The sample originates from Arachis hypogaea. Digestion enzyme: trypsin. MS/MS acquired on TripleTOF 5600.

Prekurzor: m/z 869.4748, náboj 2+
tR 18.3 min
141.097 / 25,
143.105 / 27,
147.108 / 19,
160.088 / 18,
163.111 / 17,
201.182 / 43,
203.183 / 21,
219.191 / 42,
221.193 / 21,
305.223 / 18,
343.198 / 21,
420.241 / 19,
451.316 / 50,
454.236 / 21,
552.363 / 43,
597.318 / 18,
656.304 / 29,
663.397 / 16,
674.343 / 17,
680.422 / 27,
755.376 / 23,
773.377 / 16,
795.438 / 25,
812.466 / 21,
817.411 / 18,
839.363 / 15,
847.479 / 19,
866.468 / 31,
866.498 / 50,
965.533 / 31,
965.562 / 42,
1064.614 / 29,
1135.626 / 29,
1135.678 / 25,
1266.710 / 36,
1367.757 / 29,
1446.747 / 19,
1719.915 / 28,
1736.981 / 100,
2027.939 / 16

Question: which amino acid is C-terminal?
It is lysine (K).

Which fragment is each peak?
internal-AGIT 343.198; y1 451.316; b5-H2O 454.236; y2 552.363; b7-H2O 656.304; y3-NH3 663.397; y3 680.422; b8-H2O 755.376; b8 773.377; y4 795.438; y5 866.498; y6 965.562; y7 1064.614; y8 1135.678; y9 1266.710; y10 1367.757

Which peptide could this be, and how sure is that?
{"EAGITMAVVADQTK(+304.21)": "99%"}

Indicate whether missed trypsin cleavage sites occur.
Missed sites: 0.